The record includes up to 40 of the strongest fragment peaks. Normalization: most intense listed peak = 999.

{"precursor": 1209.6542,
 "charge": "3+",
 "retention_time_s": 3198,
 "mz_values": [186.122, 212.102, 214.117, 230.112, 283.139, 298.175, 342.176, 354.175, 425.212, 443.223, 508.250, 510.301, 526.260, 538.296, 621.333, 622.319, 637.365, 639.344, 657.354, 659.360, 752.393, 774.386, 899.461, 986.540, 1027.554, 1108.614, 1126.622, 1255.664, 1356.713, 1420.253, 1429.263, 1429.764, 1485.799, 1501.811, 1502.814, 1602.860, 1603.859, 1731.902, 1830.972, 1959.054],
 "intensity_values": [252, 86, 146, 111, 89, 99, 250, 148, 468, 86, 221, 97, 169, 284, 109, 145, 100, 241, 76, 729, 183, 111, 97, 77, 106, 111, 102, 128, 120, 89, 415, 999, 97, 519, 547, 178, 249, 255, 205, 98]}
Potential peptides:
1. NVQTTLIPAGGAAIVDFKVETPGTFILVDHSIFR (0.90)
PTMs: none
Formula: C167H264N42O48
Calculated mass: 3625.9508 Da
Explained intensity: 79%
Backbone bonds with an ion: 13 of 33
Source protein: Copper-containing nitrite reductase (Fjoh_2418, A5FH74)
Protein positions: 285-318
Species: Flavobacterium johnsoniae
Fragment matches: 186.12 is a2, 212.10 is int. QT-H2O, 214.12 is b2, 230.11 is int. QT, 283.14 is int. PAGG, 342.18 is b3, 354.18 is int. PAGGA, 425.21 is b4-H2O, 443.22 is b4, 526.26 is b5-H2O, 639.34 is b6-H2O, 657.35 is b6, 659.36 is y5, 774.39 is y6, 986.54 is y8, 1255.66 is b25-H2O^2, 1420.25 is y27-H2O^2, 1429.26 is y27^2, 1429.76 is y27^2 isotope, 1485.80 is y28^2, 1501.81 is y13, 1502.81 is y13 isotope, 1602.86 is y14, 1603.86 is y14 isotope, 1731.90 is y15, 1830.97 is y16, 1959.05 is y17

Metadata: The sample was sourced from Flavobacterium johnsoniae UW101. Sample conditions: strain: UW101; extract: SDS-PAGE gel bands, trypsin digest. Digest: trypsin. The data come from Orbitrap Fusion Lumos.